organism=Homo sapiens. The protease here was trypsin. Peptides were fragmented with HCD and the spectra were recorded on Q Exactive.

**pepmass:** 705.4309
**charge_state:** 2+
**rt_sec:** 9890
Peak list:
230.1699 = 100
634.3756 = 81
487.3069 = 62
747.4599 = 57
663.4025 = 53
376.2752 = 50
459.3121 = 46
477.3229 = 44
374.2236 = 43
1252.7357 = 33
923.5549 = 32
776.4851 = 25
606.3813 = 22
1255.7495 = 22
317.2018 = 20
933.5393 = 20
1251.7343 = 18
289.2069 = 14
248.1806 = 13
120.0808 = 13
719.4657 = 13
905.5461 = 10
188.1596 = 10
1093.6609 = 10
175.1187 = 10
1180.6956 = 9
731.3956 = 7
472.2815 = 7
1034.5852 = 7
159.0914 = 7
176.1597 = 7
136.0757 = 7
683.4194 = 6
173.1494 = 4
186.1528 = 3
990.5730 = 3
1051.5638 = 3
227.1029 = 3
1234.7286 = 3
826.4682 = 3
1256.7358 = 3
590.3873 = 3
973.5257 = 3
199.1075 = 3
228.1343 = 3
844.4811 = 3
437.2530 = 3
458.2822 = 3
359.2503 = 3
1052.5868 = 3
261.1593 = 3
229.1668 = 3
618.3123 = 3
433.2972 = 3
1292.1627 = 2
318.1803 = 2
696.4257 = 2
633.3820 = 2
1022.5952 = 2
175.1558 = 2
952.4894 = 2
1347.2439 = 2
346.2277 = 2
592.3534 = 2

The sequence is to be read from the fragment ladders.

Precursor m/z 705.4309, charge 2+, neutral mass 1408.847 Da.

y ions read from the C-terminal end; the starting point is water plus a proton (19.018):
y1 376.2752: +357.2574 = K(+229.16)
y2 477.3229: +101.0477 = T
y3 663.4025: +186.0796 = W
y4 776.4851: +113.0826 = L/I
y5 923.5549: +147.0698 = F
y7 1093.6609: +170.1060 = a gap (could be A + V, or G + L/I, in either order)
Remainder from the last y ion to MH+: 316.19 = S with the terminal +229.16

b ladder, starting at 1.007 for a proton, read from the N-terminus:
b1 317.2018: +316.1945 = S with the terminal +229.16
b2 374.2236: +57.0218 = G
b3 487.3069: +113.0833 = L/I
b4 634.3756: +147.0687 = F
b5 747.4599: +113.0843 = L/I
b6 933.5393: +186.0794 = W
b7 1034.5852: +101.0459 = T
Step from the last b ion to MH+ less water: 357.26 = K(+229.16)

The match is the peptide [+229.1629]-SGIFLWTK[+229.1629]. Its calculated mass is 1408.848 Da. Note that the steps do not separate L from I.

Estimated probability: 99%
Ions assigned:
* 120.0808 = imm F
* 159.0914 = imm W
* 230.1699 = intact tag
* 261.1593 = int(IF)
* 289.2069 = a1
* 317.2018 = b1
* 318.1803 = int(GIF)
* 346.2277 = a2
* 359.2503 = y1-NH3
* 374.2236 = b2
* 376.2752 = y1
* 459.3121 = a3
* 477.3229 = y2
* 487.3069 = b3
* 606.3813 = a4
* 634.3756 = b4
* 663.4025 = y3
* 696.4257 = precursor-H2O^2
* 719.4657 = a5
* 747.4599 = b5
* 776.4851 = y4
* 905.5461 = y5-H2O
* 923.5549 = y5
* 933.5393 = b6
* 1034.5852 = b7
* 1093.6609 = y7
Probable co-eluting peptide: [+229.1629]-LDC[+57.0215]LIEVYR/2 at m/z 705.39, with y1 175.1187, y3 437.2530, b2 458.2822, b3 618.3123, b4 731.3956, b5 844.4811, y7 952.4894, b6 973.5257